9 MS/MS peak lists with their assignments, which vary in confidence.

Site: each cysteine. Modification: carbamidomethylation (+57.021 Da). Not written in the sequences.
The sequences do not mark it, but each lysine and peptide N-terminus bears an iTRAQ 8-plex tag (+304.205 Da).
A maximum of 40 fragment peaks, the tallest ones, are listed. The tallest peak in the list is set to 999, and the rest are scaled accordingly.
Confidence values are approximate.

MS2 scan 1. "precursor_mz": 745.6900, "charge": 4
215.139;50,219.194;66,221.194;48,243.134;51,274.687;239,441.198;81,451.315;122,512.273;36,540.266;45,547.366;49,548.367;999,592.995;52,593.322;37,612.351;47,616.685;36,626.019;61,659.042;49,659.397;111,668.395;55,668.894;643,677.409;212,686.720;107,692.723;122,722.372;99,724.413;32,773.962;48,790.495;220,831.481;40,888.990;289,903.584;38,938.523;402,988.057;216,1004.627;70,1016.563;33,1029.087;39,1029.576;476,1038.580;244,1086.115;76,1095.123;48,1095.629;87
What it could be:
#1 GQM(+15.99)GPKIPLDDVVTILEPK at M+1 (confidence 95%)
Explained peaks: int(TI) = 215.14 | int(LE) = 243.13 | y(2)^2 = 274.69 | int(PLDD) = 441.20 | y(1) = 451.32 | int(PLDDV) = 540.27 | y(2) = 548.37 | b(6)^2 = 612.35 | y(9)^2 = 659.40 | b(7)^2 = 668.89 | y(3) = 677.41 | b(9)^2 = 773.96 | y(4) = 790.50 | b(10)^2 = 831.48 | b(11)^2 = 888.99 | y(5) = 903.58 | b(12)^2 = 938.52 | b(13)^2 = 988.06 | y(6) = 1004.63 | b(14)-18^2 = 1029.58 | b(14)^2 = 1038.58 | b(15)-18^2 = 1086.12 | b(15)^2 = 1095.12 | b(15)^2+i = 1095.63

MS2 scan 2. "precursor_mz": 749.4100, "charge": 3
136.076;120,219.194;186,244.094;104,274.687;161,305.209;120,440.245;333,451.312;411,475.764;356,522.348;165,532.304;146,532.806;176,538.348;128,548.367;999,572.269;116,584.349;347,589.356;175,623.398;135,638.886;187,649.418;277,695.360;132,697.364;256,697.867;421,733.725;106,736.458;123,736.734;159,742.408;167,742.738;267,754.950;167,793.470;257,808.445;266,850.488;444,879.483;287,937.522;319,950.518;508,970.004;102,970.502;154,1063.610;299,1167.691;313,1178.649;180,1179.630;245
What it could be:
#1 ADGFIAALDQSGGSTPK at M+3 (confidence 98%)
Explained peaks: y(2)^2 = 274.69 | intact tag = 305.21 | y(1) = 451.31 | y(2) = 548.37 | y(3) = 649.42 | b(4) = 695.36 | y(4) = 736.46 | precursor-18^3 = 742.41 | precursor-17^3 = 742.74 | y(5) = 793.47 | b(5) = 808.45 | y(6) = 850.49 | b(6) = 879.48 | y(7) = 937.52 | b(7) = 950.52 | b(8) = 1063.61 | b(9) = 1178.65

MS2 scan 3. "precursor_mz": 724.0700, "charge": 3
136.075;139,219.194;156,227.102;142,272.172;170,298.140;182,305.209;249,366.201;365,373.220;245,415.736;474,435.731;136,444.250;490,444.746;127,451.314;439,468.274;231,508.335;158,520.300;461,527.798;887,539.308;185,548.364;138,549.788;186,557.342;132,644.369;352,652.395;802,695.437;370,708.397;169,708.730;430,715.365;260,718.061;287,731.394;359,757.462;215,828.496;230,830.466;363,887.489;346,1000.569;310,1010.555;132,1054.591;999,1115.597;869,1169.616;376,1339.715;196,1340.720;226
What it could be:
#1 TNPNVGLDPEALSLATPR at M+1 (confidence 99%)
Explained peaks: int(PE) = 227.10 | y(2) = 272.17 | int(PEA) = 298.14 | y(3) = 373.22 | y(4) = 444.25 | b(2) = 520.30 | y(10)^2 = 527.80 | y(5) = 557.34 | y(6) = 644.37 | precursor-17^3 = 718.06 | b(4) = 731.39 | y(7) = 757.46 | y(8) = 828.50 | b(5) = 830.47 | b(6) = 887.49 | b(7) = 1000.57 | y(10) = 1054.59 | b(8) = 1115.60 | y(11) = 1169.62 | y(13) = 1339.72 | y(13)+i = 1340.72

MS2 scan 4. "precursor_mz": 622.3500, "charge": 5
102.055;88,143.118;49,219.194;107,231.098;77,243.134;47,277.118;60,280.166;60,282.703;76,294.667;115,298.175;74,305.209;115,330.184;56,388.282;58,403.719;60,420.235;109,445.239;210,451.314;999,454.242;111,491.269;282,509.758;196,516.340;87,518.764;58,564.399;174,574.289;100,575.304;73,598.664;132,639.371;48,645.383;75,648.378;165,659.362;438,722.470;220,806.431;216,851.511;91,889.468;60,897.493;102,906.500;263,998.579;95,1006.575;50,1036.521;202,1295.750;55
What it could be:
#1 DAPAFTELETKPSIFETGIK at M+1 (confidence 99%)
Explained peaks: immonium E = 102.06 | int(TE) = 231.10 | int(EL) = 243.13 | int(FE) = 277.12 | int(PSI-18) = 280.17 | y(2)^2 = 282.70 | int(PSI) = 298.18 | intact tag = 305.21 | b(1) = 420.24 | int(PSIF) = 445.24 | y(1) = 451.31 | b(2) = 491.27 | y(2) = 564.40 | y(9)-18^2 = 639.37 | y(9)^2 = 648.38 | b(4) = 659.36 | y(4) = 722.47 | b(5) = 806.43 | y(5) = 851.51 | b(6)-18 = 889.47 | b(11)-18^2 = 897.49 | b(11)^2 = 906.50 | y(6) = 998.58 | b(7) = 1036.52 | y(9) = 1295.75

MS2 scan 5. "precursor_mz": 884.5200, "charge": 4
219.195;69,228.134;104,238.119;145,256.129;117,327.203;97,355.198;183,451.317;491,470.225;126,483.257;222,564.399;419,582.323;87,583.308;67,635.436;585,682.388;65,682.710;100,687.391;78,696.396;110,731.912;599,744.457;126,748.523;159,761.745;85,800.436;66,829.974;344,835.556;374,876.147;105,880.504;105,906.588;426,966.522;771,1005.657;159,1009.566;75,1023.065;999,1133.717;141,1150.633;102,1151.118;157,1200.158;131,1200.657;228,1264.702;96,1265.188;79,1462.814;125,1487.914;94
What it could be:
#1 ILSSIHTSTFAPVTGDIPSAVQVASLALK at M+3 (confidence 99%)
Explained peaks: int(VQ) = 228.13 | int(PSA-18) = 238.12 | int(PSA) = 256.13 | int(VQV) = 327.20 | int(PVTG) = 355.20 | y(1) = 451.32 | int(PVTGD) = 470.23 | int(PSAVQ) = 483.26 | y(2) = 564.40 | int(PSAVQV) = 582.32 | int(PVTGDI) = 583.31 | y(3) = 635.44 | b(10)-18^2 = 687.39 | b(10)^2 = 696.40 | b(11)^2 = 731.91 | y(12)^2 = 744.46 | y(4) = 748.52 | b(13)^2 = 829.97 | y(5) = 835.56 | b(14)^2 = 880.50 | y(6) = 906.59 | b(16)^2 = 966.52 | y(7) = 1005.66 | b(17)^2 = 1023.07 | y(8) = 1133.72 | b(20)^2 = 1150.63 | b(21)^2 = 1200.16 | b(21)^2+i = 1200.66 | b(11) = 1462.81 | y(12) = 1487.91

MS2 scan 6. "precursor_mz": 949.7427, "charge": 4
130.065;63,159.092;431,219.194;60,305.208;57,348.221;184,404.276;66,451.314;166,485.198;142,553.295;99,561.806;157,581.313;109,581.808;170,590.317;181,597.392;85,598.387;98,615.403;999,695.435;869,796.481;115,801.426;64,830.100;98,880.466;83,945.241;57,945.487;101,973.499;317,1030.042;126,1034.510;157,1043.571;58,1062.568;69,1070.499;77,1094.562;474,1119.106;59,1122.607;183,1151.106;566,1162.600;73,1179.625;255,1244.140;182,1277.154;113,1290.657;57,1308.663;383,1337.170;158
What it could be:
#1 VQVVM(+15.99)NTEGRPLDADIELWQ(+0.98)GPDNTPFK at M+1 (confidence 75%)
#2 VQVVM(+15.99)NTEGRPLDADIELWQGPDNTPFK at M+2 (confidence 15%)
Explained peaks (first sequence): immonium W = 159.09 | y(3)^2 = 348.22 | b(1) = 404.28 | y(1) = 451.31 | y(7)-17^2 = 553.30 | y(7)^2 = 561.81 | y(8)-18^2 = 581.31 | y(8)-17^2 = 581.81 | y(8)^2 = 590.32 | y(2) = 598.39 | y(3) = 695.44 | y(4) = 796.48 | b(13)^2 = 880.47 | precursor-17^4 = 945.24 | precursor-17^4+i = 945.49 | b(15)^2 = 973.50 | b(16)^2 = 1030.04 | b(17)^2 = 1094.56 | y(7) = 1122.61 | b(18)^2 = 1151.11 | y(8)-17 = 1162.60 | y(8) = 1179.63 | b(19)^2 = 1244.14 | y(9)-18 = 1290.66 | y(9) = 1308.66 | b(21)^2 = 1337.17

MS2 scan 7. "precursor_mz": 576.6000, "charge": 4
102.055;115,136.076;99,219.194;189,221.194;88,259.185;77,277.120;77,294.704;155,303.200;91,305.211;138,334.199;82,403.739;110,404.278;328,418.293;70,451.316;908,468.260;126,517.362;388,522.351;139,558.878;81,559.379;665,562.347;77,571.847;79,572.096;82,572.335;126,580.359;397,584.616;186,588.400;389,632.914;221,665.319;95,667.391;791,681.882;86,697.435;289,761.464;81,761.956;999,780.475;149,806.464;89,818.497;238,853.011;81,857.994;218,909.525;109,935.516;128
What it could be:
#1 VIAPKFEELSEK at M+1 (confidence 99%)
Explained peaks: immonium E = 102.06 | int(FE) = 277.12 | intact tag = 305.21 | y(3)^2 = 334.20 | b(1) = 404.28 | y(1) = 451.32 | b(2) = 517.36 | b(5)^2 = 559.38 | y(2)-18 = 562.35 | precursor-18^4 = 571.85 | precursor-17^4 = 572.10 | y(9)^3 = 572.34 | y(2) = 580.36 | b(3) = 588.40 | b(6)^2 = 632.91 | y(3) = 667.39 | b(7)^2 = 697.44 | b(8)^2 = 761.96 | y(4) = 780.48 | int(PKFE) = 806.46 | b(9)^2 = 818.50 | b(10)-18^2 = 853.01 | y(9)^2 = 857.99 | y(5) = 909.53 | int(PKFEE) = 935.52

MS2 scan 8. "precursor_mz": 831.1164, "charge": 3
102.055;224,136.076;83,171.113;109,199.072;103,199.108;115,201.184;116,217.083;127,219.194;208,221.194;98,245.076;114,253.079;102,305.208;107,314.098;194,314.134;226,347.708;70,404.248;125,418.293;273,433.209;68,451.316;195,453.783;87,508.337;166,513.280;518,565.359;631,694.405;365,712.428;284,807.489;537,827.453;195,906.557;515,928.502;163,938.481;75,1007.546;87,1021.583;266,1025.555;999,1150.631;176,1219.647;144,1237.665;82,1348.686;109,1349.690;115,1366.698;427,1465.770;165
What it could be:
#1 LFELVDESEVPTDFGGK at M+1 (confidence 99%)
Explained peaks: immonium E = 102.06 | int(PT-28) = 171.11 | int(ES-18) = 199.07 | int(PT) = 199.11 | int(ES) = 217.08 | int(DE) = 245.08 | int(PTD) = 314.13 | b(1) = 418.29 | y(1) = 451.32 | y(2) = 508.34 | y(7)^2 = 513.28 | b(2) = 565.36 | b(3) = 694.41 | y(4) = 712.43 | b(4) = 807.49 | y(5) = 827.45 | b(5) = 906.56 | y(6) = 928.50 | y(7)-18 = 1007.55 | b(6) = 1021.58 | y(7) = 1025.56 | b(7) = 1150.63 | b(8)-18 = 1219.65 | b(8) = 1237.67 | b(9)-18 = 1348.69 | b(9)-18+i = 1349.69 | b(9) = 1366.70 | b(10) = 1465.77

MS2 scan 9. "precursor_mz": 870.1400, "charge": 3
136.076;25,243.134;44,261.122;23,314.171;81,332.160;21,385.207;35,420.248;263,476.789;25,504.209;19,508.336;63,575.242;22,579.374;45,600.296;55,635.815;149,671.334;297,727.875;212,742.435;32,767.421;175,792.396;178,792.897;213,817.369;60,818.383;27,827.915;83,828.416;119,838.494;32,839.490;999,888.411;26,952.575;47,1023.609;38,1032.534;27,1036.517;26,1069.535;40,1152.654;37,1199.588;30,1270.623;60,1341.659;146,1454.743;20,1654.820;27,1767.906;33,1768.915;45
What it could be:
#1 FSDIPN(+0.98)GYAAIEAIPYAGK at M+2 (confidence 90%)
Explained peaks: immonium Y = 136.08 | int(IE) = 243.13 | int(PY) = 261.12 | int(AIE) = 314.17 | int(PYA) = 332.16 | int(AAIE) = 385.21 | y(5)^2 = 420.25 | y(6)^2 = 476.79 | int(PN(+0.98)GYA) = 504.21 | y(2) = 508.34 | int(PN(+0.98)GYAA) = 575.24 | y(3) = 579.37 | y(4) = 742.44 | b(4) = 767.42 | y(5) = 839.49 | y(6) = 952.58 | y(7) = 1023.61 | b(7) = 1036.52 | y(8) = 1152.65 | b(8) = 1199.59 | b(9) = 1270.62 | b(10) = 1341.66 | b(11) = 1454.74 | b(13) = 1654.82 | b(14) = 1767.91 | b(14)+i = 1768.92

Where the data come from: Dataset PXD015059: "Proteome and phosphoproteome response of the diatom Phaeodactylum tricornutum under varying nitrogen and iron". Material from Phaeodactylum tricornutum was analysed. The protease used was trypsin. Acquisition instrument: LTQ Orbitrap Velos.